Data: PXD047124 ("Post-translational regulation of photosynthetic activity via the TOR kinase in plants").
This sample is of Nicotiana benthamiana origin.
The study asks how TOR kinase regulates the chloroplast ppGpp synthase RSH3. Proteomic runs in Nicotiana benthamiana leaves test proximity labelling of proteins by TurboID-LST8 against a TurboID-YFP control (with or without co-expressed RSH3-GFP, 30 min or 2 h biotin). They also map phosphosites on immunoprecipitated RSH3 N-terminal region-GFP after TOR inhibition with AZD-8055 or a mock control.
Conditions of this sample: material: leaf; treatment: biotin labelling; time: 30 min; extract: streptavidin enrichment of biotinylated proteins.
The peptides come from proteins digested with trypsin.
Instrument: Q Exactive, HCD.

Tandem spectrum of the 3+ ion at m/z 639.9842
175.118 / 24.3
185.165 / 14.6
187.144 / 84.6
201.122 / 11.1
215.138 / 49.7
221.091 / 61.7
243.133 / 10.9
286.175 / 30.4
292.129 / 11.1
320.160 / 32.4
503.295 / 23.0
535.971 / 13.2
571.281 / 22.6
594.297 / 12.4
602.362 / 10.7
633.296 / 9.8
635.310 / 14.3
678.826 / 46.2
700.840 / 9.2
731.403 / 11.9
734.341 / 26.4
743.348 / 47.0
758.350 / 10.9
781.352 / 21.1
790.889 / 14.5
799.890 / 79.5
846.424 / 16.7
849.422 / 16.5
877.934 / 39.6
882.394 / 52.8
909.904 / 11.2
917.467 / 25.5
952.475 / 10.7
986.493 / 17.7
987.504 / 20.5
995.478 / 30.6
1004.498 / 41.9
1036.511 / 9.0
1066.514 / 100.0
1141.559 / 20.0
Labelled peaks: {"y1": 175.118, "int(SL)": 201.122, "int(LE-CO)": 215.138, "b2": 221.091, "int(LE)": 243.133, "b3": 320.160, "y5": 503.295, "y11++": 571.281, "y6": 602.362, "y13++": 635.310, "y14++": 678.826, "y7": 731.403, "y15-H2O++": 734.341, "y15++": 743.348, "y16-H2O++": 790.889, "y16++": 799.890, "y8": 846.424, "y17++": 849.422, "y18++": 877.934, "y9": 917.467, "y10-H2O": 986.493, "y10-H2O 13C": 987.504, "y10": 1004.498, "y11": 1141.559}
ID: YGVLESGAHSADEVSLAGR
Posterior probability: 99%
Modified residues: none
Chemical formula: C81H128N24O30
Precursor mass error: +4.1 ppm
Intensity explained: 61%
Bond coverage: 14 of 18
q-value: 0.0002
Precursor neutral mass: 1916.931 Da
Residues the ladder does not order: G7-A8, S15-G18